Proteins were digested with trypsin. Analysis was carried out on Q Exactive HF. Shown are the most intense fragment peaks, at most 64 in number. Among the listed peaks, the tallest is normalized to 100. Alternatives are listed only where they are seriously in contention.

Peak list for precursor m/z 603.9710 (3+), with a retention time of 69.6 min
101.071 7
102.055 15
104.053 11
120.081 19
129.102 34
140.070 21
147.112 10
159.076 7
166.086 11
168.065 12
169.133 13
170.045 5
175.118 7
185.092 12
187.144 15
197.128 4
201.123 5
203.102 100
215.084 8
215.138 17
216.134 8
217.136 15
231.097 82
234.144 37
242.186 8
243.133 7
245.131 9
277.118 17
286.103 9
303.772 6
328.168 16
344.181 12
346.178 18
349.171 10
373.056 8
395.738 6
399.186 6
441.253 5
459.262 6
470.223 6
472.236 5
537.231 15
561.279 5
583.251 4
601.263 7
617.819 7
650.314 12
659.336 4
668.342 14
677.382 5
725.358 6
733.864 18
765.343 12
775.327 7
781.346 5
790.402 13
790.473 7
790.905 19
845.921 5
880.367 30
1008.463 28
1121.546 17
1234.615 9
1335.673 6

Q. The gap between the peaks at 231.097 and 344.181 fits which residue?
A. The distance between the peaks is 113.084, which fits the residue mass of leucine or isoleucine (L/I), 113.084.

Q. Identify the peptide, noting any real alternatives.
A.
* TELMTLLKDDLGMDSK | 99%

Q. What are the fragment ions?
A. imm E = 102.055; imm M = 104.053; y1-H2O = 129.102; y1 = 147.112; y3-H2O(2+) = 166.086; TL-CO internal = 187.144; TL-H2O internal = 197.128; a2 = 203.102; TL internal = 215.138; y2-H2O = 216.134; LM-CO internal = 217.136; b2 = 231.097; y2 = 234.144; LK internal = 242.186; EL internal = 243.133; LM internal = 245.131; LMT-H2O internal = 328.168; b3 = 344.181; LMT internal = 346.178; y3 = 349.171; LMTL internal = 459.262; LKDD internal = 472.236; y5 = 537.231; y10(2+) = 561.279; y11(2+) = 617.819; y6 = 650.314; y12-H2O(2+) = 659.336; y12(2+) = 668.342; y13(2+) = 733.864; y7 = 765.343; y14(2+) = 790.402; y14(2+) 13C = 790.905; y15-H2O(2+) = 845.921; y8 = 880.367; y9 = 1008.463; y10 = 1121.546; y12 = 1335.673

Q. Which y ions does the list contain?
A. y1, y2, y3, y5, y6, y7, y8, y9, y10, y11, y12, y13 and y14.

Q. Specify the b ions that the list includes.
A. b2 and b3.

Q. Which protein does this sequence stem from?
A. Calcium-binding protein LPS1-alpha-like (LOC116299632, A0A6P8IDD9, Actinia tenebrosa), residues 178 to 193; it is shared, with other genes numbering 1.